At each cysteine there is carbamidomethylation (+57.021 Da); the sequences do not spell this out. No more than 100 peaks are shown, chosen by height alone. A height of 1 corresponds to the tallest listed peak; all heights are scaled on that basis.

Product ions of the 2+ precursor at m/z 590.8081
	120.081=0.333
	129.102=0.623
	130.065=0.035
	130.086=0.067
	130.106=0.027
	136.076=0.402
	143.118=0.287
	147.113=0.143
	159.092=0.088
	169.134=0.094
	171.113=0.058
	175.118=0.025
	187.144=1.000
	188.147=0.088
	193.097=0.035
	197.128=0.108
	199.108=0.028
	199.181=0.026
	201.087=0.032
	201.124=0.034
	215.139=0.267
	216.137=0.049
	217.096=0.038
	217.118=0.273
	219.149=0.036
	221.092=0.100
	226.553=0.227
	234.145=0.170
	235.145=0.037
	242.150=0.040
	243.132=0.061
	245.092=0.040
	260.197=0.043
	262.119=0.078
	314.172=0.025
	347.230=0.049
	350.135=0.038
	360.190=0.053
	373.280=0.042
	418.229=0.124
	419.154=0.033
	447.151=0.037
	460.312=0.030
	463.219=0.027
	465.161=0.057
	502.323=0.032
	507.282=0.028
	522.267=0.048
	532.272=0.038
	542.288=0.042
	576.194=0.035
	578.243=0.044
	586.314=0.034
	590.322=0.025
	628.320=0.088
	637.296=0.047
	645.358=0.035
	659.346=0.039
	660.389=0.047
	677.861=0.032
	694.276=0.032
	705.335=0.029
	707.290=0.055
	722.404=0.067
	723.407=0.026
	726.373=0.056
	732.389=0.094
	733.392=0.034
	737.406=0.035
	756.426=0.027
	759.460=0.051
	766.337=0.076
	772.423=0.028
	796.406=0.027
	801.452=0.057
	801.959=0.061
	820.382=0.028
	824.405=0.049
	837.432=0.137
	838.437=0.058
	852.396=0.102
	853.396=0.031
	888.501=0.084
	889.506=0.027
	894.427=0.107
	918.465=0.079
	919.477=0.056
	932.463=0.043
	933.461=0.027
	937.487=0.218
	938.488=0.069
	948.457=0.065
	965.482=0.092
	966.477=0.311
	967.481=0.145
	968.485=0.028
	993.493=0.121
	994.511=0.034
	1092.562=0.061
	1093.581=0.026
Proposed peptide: TLEDGYELIK (prob. 99%)
Modifications: none
Elemental formula: C53H85N11O19
Monoisotopic mass: 1179.6023 Da
Error: -0.6 ppm
Matched intensity: 42%
Cleavages seen: 7 of 9
Source protein: Electron transfer flavoprotein, beta subunit (Ferpe_0709, H9UBD9)
Taxon: Fervidobacterium pennivorans
Precursor neutral mass: 1179.602 Da
Labelled peaks: y1 (147.113), y2 (260.197), y3 (373.280), y4 (502.323), y6 (722.404), y7 (837.432), y8 (966.477), b2 (215.139), y1-H2O (129.102), y1-NH3 (130.086), b2-H2O (197.128), a2 (187.144), internal GYE (350.135), internal GYEL (463.219), internal EDGY (465.161), Imm-Y (136.076), y1-H2O M+1 (130.106), a2 M+1 (188.147), y6 M+1 (723.407), y7 M+1 (838.437), y8 M+1 (967.481), y8 M+2 (968.485)
Further peaks fit a co-eluting peptide: AVKNETLKEVAEIISK (3+), giving b2 (171.113), y2 (234.145), y3 (347.230), y4 (460.312), y6 (660.389), b7 (756.426), y7 (759.460), y8 (888.501)

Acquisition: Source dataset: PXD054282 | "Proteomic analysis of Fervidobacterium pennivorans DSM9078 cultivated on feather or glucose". The sample under study is from Fervidobacterium pennivorans DSM 9078. Sample conditions: strain: DSM 9078; genome: CP003260. Cleaved with trypsin. Instrument used: Orbitrap Exploris 480.